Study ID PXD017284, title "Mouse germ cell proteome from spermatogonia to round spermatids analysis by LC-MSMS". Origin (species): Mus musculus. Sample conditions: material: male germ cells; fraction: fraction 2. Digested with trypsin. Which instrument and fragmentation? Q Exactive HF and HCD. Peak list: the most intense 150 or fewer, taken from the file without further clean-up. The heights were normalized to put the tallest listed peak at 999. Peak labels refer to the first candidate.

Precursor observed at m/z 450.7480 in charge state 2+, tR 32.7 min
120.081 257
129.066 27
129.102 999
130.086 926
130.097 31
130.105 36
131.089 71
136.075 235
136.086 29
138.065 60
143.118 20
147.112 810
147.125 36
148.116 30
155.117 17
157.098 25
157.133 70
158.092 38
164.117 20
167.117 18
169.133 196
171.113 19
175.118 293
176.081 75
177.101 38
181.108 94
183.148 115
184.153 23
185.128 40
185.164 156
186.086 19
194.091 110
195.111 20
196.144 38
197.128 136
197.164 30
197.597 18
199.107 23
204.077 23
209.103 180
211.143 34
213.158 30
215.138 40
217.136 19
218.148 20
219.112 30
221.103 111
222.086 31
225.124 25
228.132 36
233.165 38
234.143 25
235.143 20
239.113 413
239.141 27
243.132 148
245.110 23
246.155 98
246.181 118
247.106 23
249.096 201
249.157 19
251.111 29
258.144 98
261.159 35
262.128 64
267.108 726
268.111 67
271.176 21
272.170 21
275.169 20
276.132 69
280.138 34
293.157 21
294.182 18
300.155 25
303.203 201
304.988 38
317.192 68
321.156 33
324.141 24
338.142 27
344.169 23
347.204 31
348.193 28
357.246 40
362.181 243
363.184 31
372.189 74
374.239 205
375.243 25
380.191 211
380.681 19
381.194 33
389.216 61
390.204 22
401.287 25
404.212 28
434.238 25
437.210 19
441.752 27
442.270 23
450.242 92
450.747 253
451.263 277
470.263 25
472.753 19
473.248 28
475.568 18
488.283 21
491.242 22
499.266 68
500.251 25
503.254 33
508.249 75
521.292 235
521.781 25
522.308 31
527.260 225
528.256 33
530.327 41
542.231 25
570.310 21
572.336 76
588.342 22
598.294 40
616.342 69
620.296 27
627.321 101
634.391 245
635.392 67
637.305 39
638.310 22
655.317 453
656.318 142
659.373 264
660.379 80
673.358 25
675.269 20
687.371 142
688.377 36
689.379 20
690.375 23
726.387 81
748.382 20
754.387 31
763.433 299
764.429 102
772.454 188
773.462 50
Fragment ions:
120.081	immonium F
129.066	internal-AG
129.102	y1-H2O
130.086	y1-NH3
130.105	y1-H2O+i
131.089	y1-NH3+i
147.112	y1
148.116	y1+i
157.098	internal-GV
215.138	internal-EL-CO
219.112	internal-FA
225.124	internal-EL-H2O
228.132	internal-AGV
239.113	a2
243.132	internal-EL
246.181	y2
249.096	b2-H2O
261.159	y5^2
267.108	b2
268.111	b2+i
276.132	internal-FAG
303.203	y3
362.181	b3-H2O
363.184	b3-H2O+i
372.189	internal-ELF-H2O
374.239	y4
375.243	y4+i
380.191	b3
381.194	b3+i
389.216	internal-LFAG
390.204	internal-ELF
450.747	precursor^2
499.266	a4
527.260	b4
598.294	b5
627.321	a6
634.391	y6
635.392	y6+i
637.305	b6-H2O
638.310	b6-H2O+i
655.317	b6
656.318	b6+i
726.387	a7
754.387	b7
763.433	y7
Assignment: HELFAGVK (prob. 0.99)
Modifications: none | Explained intensity: 59% | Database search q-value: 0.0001 | From protein: Phenylalanine--tRNA ligase, mitochondrial (Fars2, Q99M01) | Location: 203-210 | Neutral mass: 899.481 Da | Order taken from the database: none